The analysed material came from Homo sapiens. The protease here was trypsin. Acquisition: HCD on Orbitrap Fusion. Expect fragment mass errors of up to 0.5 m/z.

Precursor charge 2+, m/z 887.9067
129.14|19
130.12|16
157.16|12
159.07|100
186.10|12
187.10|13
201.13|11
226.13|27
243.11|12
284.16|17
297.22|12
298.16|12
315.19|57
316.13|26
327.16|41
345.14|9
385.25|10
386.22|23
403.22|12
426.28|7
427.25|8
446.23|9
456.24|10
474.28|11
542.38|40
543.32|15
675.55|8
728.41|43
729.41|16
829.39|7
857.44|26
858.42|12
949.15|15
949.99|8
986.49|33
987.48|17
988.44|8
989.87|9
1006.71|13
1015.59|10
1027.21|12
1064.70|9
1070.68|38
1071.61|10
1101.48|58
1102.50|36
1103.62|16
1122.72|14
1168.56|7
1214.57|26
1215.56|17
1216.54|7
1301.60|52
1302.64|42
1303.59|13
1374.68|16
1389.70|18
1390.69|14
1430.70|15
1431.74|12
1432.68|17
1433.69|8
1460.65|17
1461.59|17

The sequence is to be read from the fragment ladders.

Neutral mass 1773.799 Da (precursor m/z 887.9067, 2+).

Beginning at water plus a proton (19.018), read the y ions from the C-terminus:
y? 315.19: +296.17 = a gap, not read here
y? 386.22: +71.03 = A
y? 542.38: +156.16 = R
y? 728.41: +186.03 = W
y? 857.44: +129.03 = E
y? 986.49: +129.05 = E
y? 1101.48: +114.99 = D
y? 1214.57: +113.09 = L/I
y? 1301.60: +87.03 = S
y? 1430.70: +129.10 = E
Last y -> MH+ (whole peptide): 344.11 = a gap, not read here

b series, read from the N-terminus, beginning at a proton (1.007):
b? 345.14: +344.13 = a gap, not read here
b? 474.28: +129.14 = E
b? 1389.70: +915.42 = a gap, not read here
b? 1460.65: +70.95 = A
Beyond the last b ion, up to the whole peptide (MH+, less water): 296.15 = a gap, not read here

Together the steps give <344.13>ESLDEEWRA<296.17>, with each open stretch written as its mass. I and L are not distinguished.

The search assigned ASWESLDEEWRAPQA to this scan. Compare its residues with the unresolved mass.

344.13: ASW, 344.148 by calculation
296.17: PQA, 296.148 by calculation
Calculated mass 1773.796 Da; observed 1773.799 Da.

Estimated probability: 99%
Identified fragments:
201.13 → y2-NH3
297.22 → y3-H2O
298.16 → y3-NH3
315.19 → y3
327.16 → b3-H2O
345.14 → b3
386.22 → y4
446.23 → a4
456.24 → b4-H2O
474.28 → b4
542.38 → y5
728.41 → y6
729.41 → y6 M+1
857.44 → y7
858.42 → y7 M+1
986.49 → y8
987.48 → y8 M+1
1101.48 → y9
1102.50 → y9 M+1
1214.57 → y10
1301.60 → y11
1302.64 → y11 M+1
1389.70 → b11
1390.69 → b11 M+1
1430.70 → y12
1431.74 → y12 M+1
1432.68 → a12
1460.65 → b12
1461.59 → b12 M+1